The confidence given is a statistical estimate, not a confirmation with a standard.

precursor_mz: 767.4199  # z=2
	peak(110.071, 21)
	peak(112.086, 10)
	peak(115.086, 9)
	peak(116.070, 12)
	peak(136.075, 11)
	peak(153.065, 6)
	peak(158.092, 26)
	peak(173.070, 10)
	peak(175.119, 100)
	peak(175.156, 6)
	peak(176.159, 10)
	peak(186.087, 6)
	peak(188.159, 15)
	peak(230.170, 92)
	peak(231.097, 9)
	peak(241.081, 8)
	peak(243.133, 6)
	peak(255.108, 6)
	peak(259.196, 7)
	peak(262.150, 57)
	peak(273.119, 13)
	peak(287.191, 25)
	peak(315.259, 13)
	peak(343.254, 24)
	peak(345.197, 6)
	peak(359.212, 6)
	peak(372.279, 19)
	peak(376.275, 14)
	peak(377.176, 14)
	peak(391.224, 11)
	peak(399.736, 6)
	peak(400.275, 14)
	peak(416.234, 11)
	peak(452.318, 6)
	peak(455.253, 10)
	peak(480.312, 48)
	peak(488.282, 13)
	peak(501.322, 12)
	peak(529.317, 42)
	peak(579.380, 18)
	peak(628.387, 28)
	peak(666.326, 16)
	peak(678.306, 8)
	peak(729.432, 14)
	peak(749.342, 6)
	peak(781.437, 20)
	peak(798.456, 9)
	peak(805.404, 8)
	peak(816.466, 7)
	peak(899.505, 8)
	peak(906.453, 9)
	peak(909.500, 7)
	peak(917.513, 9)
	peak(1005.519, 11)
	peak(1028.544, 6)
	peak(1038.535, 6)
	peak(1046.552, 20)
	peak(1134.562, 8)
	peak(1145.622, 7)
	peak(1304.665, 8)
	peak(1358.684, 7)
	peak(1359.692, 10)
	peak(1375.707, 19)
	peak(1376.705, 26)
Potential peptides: {"(+229.16)-GLEVTSTEVVDR": "firm, 99%"}
PTMs: a TMT 6/10/11-plex tag on the N-terminus; Formula: C62[13C]4H113N16[15N]O24; Mass error: +0.2 ppm; Taxon: Homo sapiens; Precursor neutral mass: 1532.825 Da; Residues whose order the peaks leave open: V10-D11
Peaks accounted for:
	peak(110.071, 21) (?)
	peak(112.086, 10) (imm R-NH3)
	peak(115.086, 9) (?)
	peak(116.070, 12) (?)
	peak(136.075, 11) (?)
	peak(153.065, 6) (?)
	peak(158.092, 26) (y1-NH3+)
	peak(173.070, 10) (?)
	peak(175.119, 100) (y1+)
	peak(175.156, 6) (?)
	peak(176.159, 10) (?)
	peak(186.087, 6) (?)
	peak(188.159, 15) (?)
	peak(230.170, 92) (cleaved tag)
	peak(231.097, 9) (internal-TE)
	peak(241.081, 8) (?)
	peak(243.133, 6) (internal-LE)
	peak(255.108, 6) (?)
	peak(259.196, 7) (a1+)
	peak(262.150, 57) (?)
	peak(273.119, 13) (y2-NH3+)
	peak(287.191, 25) (b1+)
	peak(315.259, 13) (?)
	peak(343.254, 24) (?)
	peak(345.197, 6) (?)
	peak(359.212, 6) (?)
	peak(372.279, 19) (a2+)
	peak(376.275, 14) (?)
	peak(377.176, 14) (?)
	peak(391.224, 11) (?)
	peak(399.736, 6) (?)
	peak(400.275, 14) (b2+)
	peak(416.234, 11) (?)
	peak(452.318, 6) (?)
	peak(455.253, 10) (?)
	peak(480.312, 48) (?)
	peak(488.282, 13) (y4+)
	peak(501.322, 12) (a3+)
	peak(529.317, 42) (b3+)
	peak(579.380, 18) (?)
	peak(628.387, 28) (b4+)
	peak(666.326, 16) (?)
	peak(678.306, 8) (?)
	peak(729.432, 14) (b5+)
	peak(749.342, 6) (?)
	peak(781.437, 20) (?)
	peak(798.456, 9) (b6-H2O+)
	peak(805.404, 8) (y7+)
	peak(816.466, 7) (b6+)
	peak(899.505, 8) (b7-H2O+)
	peak(906.453, 9) (y8+)
	peak(909.500, 7) (?)
	peak(917.513, 9) (b7+)
	peak(1005.519, 11) (y9+)
	peak(1028.544, 6) (b8-H2O+)
	peak(1038.535, 6) (?)
	peak(1046.552, 20) (b8+)
	peak(1134.562, 8) (y10+)
	peak(1145.622, 7) (b9+)
	peak(1304.665, 8) (?)
	peak(1358.684, 7) (?)
	peak(1359.692, 10) (?)
	peak(1375.707, 19) (?)
	peak(1376.705, 26) (?)

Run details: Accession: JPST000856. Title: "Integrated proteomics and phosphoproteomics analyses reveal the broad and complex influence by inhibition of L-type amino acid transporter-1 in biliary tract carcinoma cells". The sample is from Homo sapiens. Recorded for this sample: strain: KKU-100; material: biliary tract cancer cells; extract: whole proteome. Cleavage enzyme: trypsin. Data were collected on Q Exactive.